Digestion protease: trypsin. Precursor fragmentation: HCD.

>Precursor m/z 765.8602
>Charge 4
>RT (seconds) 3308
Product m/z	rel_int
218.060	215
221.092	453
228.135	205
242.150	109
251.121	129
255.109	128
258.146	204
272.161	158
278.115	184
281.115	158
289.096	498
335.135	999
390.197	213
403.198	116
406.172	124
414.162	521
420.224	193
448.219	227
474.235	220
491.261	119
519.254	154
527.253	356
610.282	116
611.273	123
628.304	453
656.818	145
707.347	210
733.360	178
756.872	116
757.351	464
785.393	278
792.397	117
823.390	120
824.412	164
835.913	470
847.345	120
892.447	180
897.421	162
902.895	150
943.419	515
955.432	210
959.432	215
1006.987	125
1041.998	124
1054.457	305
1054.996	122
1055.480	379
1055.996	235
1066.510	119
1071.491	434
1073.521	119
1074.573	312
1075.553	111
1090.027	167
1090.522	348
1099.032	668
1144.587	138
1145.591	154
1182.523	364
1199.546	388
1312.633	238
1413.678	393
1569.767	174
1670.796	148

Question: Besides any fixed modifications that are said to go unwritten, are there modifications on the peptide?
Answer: The answer is yes: carbamidomethylation on C7.

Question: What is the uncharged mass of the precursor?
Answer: 3059.412 Da. Working: subtract the proton mass 1.00728 from the m/z, then multiply by 4.

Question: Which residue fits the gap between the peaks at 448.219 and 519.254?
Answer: Measured gap 71.035 versus residue mass 71.037: a match to alanine (A).

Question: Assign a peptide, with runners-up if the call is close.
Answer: GYNIAGC[+57.0215]QPSNDLTGVTLQQWETHNEK
P(correct): 99%

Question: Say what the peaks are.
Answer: 390.197 y3, 527.253 y4, 628.304 y5, 757.351 y6, 943.419 y7, 1071.491 y8, 1199.546 y9, 1312.633 y10, 656.818 y10²⁺, 1413.678 y11, 707.347 y11²⁺, 756.872 y12²⁺, 1569.767 y13, 785.393 y13²⁺, 1670.796 y14, 835.913 y14²⁺, 892.447 y15²⁺, 1006.987 y17²⁺, 1099.032 y19²⁺, 221.092 b2, 335.135 b3, 448.219 b4, 519.254 b5, 258.146 y2-H2O, 611.273 y5-NH3, 1054.457 y8-NH3, 1182.523 y9-NH3, 1041.998 y18-NH3²⁺, 1090.027 y19-H2O²⁺, 1090.522 y19-NH3²⁺, 847.345 b8-NH3, 420.224 a4, 491.261 a5, 218.060 int. GC[+57.0215], 228.135 int. NI, 242.150 int. LQ, 272.161 int. LTG, 278.115 int. YN, 289.096 int. C[+57.0215]Q, 414.162 int. PSND